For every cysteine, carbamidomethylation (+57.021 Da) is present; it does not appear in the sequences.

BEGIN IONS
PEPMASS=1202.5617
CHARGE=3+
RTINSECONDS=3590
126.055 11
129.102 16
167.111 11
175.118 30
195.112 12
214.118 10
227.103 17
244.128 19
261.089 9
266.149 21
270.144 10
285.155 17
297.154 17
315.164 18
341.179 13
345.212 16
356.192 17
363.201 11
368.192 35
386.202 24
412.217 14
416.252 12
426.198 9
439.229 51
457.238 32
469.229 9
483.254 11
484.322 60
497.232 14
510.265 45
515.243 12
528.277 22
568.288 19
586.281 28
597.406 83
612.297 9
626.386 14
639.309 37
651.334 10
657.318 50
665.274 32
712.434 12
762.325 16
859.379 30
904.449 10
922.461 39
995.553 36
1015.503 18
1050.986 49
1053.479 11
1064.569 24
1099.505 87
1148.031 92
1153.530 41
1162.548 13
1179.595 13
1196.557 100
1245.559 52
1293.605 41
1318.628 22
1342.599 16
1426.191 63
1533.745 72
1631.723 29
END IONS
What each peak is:
- 175.118: y1 +R
- 484.322: y4 +PLV
- 597.406: y5 +L
- 712.434: y6 +D
- 995.553: y9 +GPE
- 1162.548: y10 +S[+79.9663]
- 1631.723: y14
- 1245.559: y22^2
- 1342.599: y24^2 +PP
- 244.128: b3 +TAA
- 315.164: b4 +A
- 386.202: b5 +A
- 457.238: b6 +A
- 528.277: b7 +A
- 657.318: b8 +E
- 922.461: b11 +PPA
- 1064.569: y10-98
- 1179.595: y11-98
- 1533.745: y14-98
- 1050.986: y19-98^2
- 1099.505: y20-98^2
- 1148.031: y21-98^2
- 1293.605: y24-98^2
- 1426.191: y27-98^2
- 297.154: b4-18
- 368.192: b5-18
- 439.229: b6-18
- 510.265: b7-18
- 639.309: b8-18
- 904.449: b11-18
- 1196.557: parent-18^3
- 195.112: int PP
- 214.118: int AAA
- 227.103: int EP
- 266.149: int PPA
- 285.155: int AAAA
- 363.201: int PPAP
- 665.274: int PPPEED
Sequences that fit: {"TAAAAAAEPPAPPPPPPPEEDPEQDS[+79.9663]GPEDLPLVR": 0.99}
Chemical formula: C155H238N39O58P; Precursor mass error: +0.6 ppm; Share of listed intensity explained: 78%; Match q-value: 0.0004; Source protein: Retinoblastoma-associated protein (RB1, P06400); Species: Homo sapiens; Specificity: one end was not made by the enzyme

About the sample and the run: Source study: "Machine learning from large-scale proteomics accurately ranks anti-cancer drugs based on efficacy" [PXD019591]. Sampled organism(s): Homo sapiens. Recorded for this sample: material: cancer cell line. Proteolysis: trypsin. The instrument in this experiment was Q Exactive Plus.